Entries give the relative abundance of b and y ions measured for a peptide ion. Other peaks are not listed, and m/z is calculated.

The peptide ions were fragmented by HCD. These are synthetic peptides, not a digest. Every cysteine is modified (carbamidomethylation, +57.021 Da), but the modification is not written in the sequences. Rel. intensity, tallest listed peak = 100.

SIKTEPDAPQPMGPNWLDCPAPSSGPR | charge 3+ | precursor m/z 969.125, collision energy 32
* 175.119/13 "y1"
* 201.123/5 "b2"
* 272.172/9 "y2"
* 300.659/4 "y6^2+"
* 329.193/6 "y3"
* 384.704/4 "y8^2+"
* 416.225/5 "y4"
* 430.266/7 "b4"
* 464.719/6 "y9^2+"
* 503.257/5 "y5"
* 534.272/3 "b10^2+"
* 559.309/22 "b5"
* 600.310/49 "y6"
* 671.347/9 "y7"
* 768.400/100 "y8"
* 771.388/7 "b7"
* 777.362/6 "y14^2+"
* 782.377/4 "b15^2+"
* 805.873/5 "y15^2+"
* 842.425/23 "b8"
* 875.417/6 "b16^2+"
* 919.919/23 "y17^2+"
* 928.431/68 "y9"
* 939.478/4 "b9"
* 1032.475/7 "y19^2+"
* 1043.458/76 "y10"
* 1067.537/27 "b10"
* 1069.488/6 "b19^2+"
* 1156.542/42 "y11"
* 1295.630/7 "b12"
* 1342.621/12 "y12"
* 1352.651/6 "b13"
* 1456.664/5 "y13"
* 1553.717/6 "y14"
* 1563.747/5 "b15"
* 1610.738/11 "y15"
* 1838.831/4 "y17"

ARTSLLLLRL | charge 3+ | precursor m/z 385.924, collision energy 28
* 132.102/14 "y1"
* 288.203/35 "y2"
* 329.193/9 "b3"
* 401.287/100 "y3"
* 416.225/25 "b4"
* 514.371/77 "y4"
* 529.309/66 "b5"
* 627.455/22 "y5"
* 642.393/21 "b6"

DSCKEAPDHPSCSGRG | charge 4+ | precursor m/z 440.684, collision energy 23
* 203.066/5 "b2"
* 310.621/10 "b5^2+"
* 346.139/13 "b6^2+"
* 357.154/26 "y10^3+"
* 360.658/14 "y7^2+"
* 376.194/7 "y4"
* 380.833/7 "y11^3+"
* 429.188/10 "y8^2+"
* 486.701/7 "y9^2+"
* 519.889/39 "y14^3+"
* 535.228/100 "y10^2+"
* 536.225/10 "y5"
* 548.900/9 "y15^3+"
* 570.746/8 "y11^2+"
* 620.234/10 "b5"
* 691.272/6 "b6"
* 720.309/7 "y7"

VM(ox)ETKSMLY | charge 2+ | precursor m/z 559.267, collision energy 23
* 182.081/100 "y1"
* 247.111/30 "b2"
* 295.165/23 "y2"
* 376.154/11 "b3"
* 412.188/11 "b7^2+"
* 468.730/48 "b8^2+"
* 477.201/9 "b4"
* 509.733/24 "y8^2+"
* 605.296/5 "b5"
* 641.333/4 "y5"
* 692.328/4 "b6"
* 742.380/14 "y6"
* 823.369/35 "b7"
* 871.423/76 "y7"
* 936.453/85 "b8"
* 1018.458/15 "y8"

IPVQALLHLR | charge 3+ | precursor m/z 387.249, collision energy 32
* 175.119/53 "y1"
* 211.144/5 "b2"
* 213.135/24 "y3^2+"
* 269.677/11 "y4^2+"
* 288.203/35 "y2"
* 326.219/4 "y5^2+"
* 361.737/9 "y6^2+"
* 425.262/85 "y3"
* 425.767/10 "y7^2+"
* 438.271/3 "b4"
* 475.301/11 "y8^2+"
* 509.308/12 "b5"
* 523.827/5 "y9^2+"
* 538.346/65 "y4"
* 622.392/3 "b6"
* 651.430/50 "y5"
* 722.467/100 "y6"
* 850.526/63 "y7"
* 949.594/17 "y8"

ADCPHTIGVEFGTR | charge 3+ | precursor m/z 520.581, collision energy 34
* 175.119/100 "y1"
* 187.071/22 "b2"
* 240.632/6 "y4^2+"
* 276.167/7 "y2"
* 333.188/62 "y3"
* 347.102/10 "b3"
* 480.257/97 "y4"
* 558.793/22 "y10^2+"
* 581.214/6 "b5"
* 607.320/19 "y11^2+"
* 609.299/71 "y5"
* 682.261/13 "b6"
* 687.335/10 "y12^2+"
* 708.367/10 "y6"
* 744.849/10 "y13^2+"
* 765.389/54 "y7"
* 852.367/21 "b8"
* 878.473/22 "y8"
* 951.435/6 "b9"
* 979.521/27 "y9"
* 1116.580/7 "y10"

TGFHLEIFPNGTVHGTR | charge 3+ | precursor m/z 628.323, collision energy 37
* 159.076/5 "b2"
* 175.119/15 "y1"
* 235.627/45 "y4^2+"
* 276.167/4 "y2"
* 285.161/5 "y5^2+"
* 306.145/1 "b3"
* 333.188/52 "y3"
* 335.685/1 "y6^2+"
* 343.169/5 "b6^2+"
* 364.196/10 "y7^2+"
* 421.217/7 "y8^2+"
* 443.204/36 "b4"
* 469.744/37 "y9^2+"
* 470.247/88 "y4"
* 473.245/2 "b8^2+"
* 521.771/1 "b9^2+"
* 543.278/9 "y10^2+"
* 556.288/41 "b5"
* 569.315/43 "y5"
* 607.304/2 "b11^2+"
* 664.341/1 "y12^2+"
* 670.363/17 "y6"
* 685.330/100 "b6"
* 727.385/56 "y7"
* 798.414/63 "b7"
* 804.402/1 "b15^2+"
* 841.427/55 "y8"
* 938.480/77 "y9"
* 945.483/31 "b8"
* 1085.549/7 "y10"
* 1198.633/2 "y11"
* 1314.648/1 "b12"

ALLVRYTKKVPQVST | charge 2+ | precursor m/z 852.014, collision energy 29
* 120.066/1 "y1"
* 185.128/3 "b2"
* 207.098/1 "y2"
* 298.213/3 "b3"
* 306.166/1 "y3"
* 397.281/1 "b4"
* 434.225/3 "y4"
* 531.277/80 "y5"
* 537.345/3 "b9^2+"
* 553.382/4 "b5"
* 586.879/13 "b10^2+"
* 630.346/10 "y6"
* 635.406/7 "b11^2+"
* 699.435/41 "b12^2+"
* 716.445/2 "b6"
* 748.969/69 "b13^2+"
* 758.441/5 "y7"
* 759.954/1 "y13^2+"
* 792.485/30 "b14^2+"
* 816.496/1 "y14^2+"
* 817.493/5 "b7"
* 945.588/13 "b8"
* 1073.683/34 "b9"
* 1172.751/100 "b10"